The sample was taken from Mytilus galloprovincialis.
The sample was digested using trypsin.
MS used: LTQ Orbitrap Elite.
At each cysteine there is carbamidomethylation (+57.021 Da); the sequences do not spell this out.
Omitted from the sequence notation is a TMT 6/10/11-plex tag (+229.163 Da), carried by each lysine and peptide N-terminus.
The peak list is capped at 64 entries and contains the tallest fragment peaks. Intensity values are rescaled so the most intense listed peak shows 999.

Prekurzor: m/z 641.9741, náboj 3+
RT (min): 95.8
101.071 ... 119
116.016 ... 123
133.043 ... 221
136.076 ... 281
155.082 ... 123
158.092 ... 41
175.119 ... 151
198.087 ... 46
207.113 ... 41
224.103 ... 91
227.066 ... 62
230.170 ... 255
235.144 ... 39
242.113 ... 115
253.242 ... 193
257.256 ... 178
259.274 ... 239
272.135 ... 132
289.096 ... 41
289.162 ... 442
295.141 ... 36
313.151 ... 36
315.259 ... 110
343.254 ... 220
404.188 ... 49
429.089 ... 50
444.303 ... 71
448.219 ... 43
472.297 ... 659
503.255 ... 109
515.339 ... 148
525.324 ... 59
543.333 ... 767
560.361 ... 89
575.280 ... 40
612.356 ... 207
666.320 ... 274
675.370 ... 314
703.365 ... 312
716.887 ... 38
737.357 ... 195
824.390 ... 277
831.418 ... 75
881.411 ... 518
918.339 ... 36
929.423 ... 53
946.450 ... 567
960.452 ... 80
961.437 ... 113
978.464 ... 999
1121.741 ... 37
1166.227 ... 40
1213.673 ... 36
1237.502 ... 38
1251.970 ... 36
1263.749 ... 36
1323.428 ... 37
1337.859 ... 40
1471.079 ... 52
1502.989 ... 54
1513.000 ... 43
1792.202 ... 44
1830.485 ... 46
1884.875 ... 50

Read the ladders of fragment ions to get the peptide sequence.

The precursor sits at m/z 641.9741 with charge 3+, so the neutral mass is 1922.900 Da.

y series, reading in from the C-terminus, initial value water plus a proton (19.018):
y1 175.119: +156.101 = R
y2 289.162: +114.043 = N
y3 404.188: +115.026 = D
y4 503.255: +99.067 = V
y5 666.320: +163.065 = Y
y6 737.357: +71.037 = A
y7 824.390: +87.033 = S
y8 881.411: +57.021 = G
y9 978.464: +97.053 = P
Beyond the last y ion, up to the whole peptide (MH+): 945.44 = a gap, left open

b ladder from the N-terminus, baseline proton = 1.007:
b1 343.254: +342.247 = L/I with the terminal +229.16
b2 472.297: +129.043 = E
b3 543.333: +71.036 = A
b4 703.365: +160.032 = C(+57.02)
b5 831.418: +128.053 = Q
b6 946.450: +115.032 = D

Peptide matched to the spectrum: IEACQDPGSAYVDNR, computed mass 1922.900 Da. Note that the steps do not separate L from I.

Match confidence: 99%
Ion assignments: 101.071 is imm Q; 133.043 is imm C(cam); 136.076 is imm Y; 155.082 is internal PG; 158.092 is y1-NH3; 175.119 is y1; 224.103 is internal PGS-H2O; 230.170 is tag ion; 242.113 is internal PGS; 272.135 is y2-NH3; 289.096 is internal CQ; 289.162 is y2; 313.151 is internal PGSA; 315.259 is a1; 343.254 is b1; 404.188 is y3; 444.303 is a2; 472.297 is b2; 503.255 is y4; 515.339 is a3; 525.324 is b3-H2O; 543.333 is b3; 575.280 is internal PGSAYV; 666.320 is y5; 675.370 is a4; 703.365 is b4; 737.357 is y6; 824.390 is y7; 831.418 is b5; 881.411 is y8; 929.423 is b6-NH3; 946.450 is b6; 960.452 is y9-H2O; 961.437 is y9-NH3; 978.464 is y9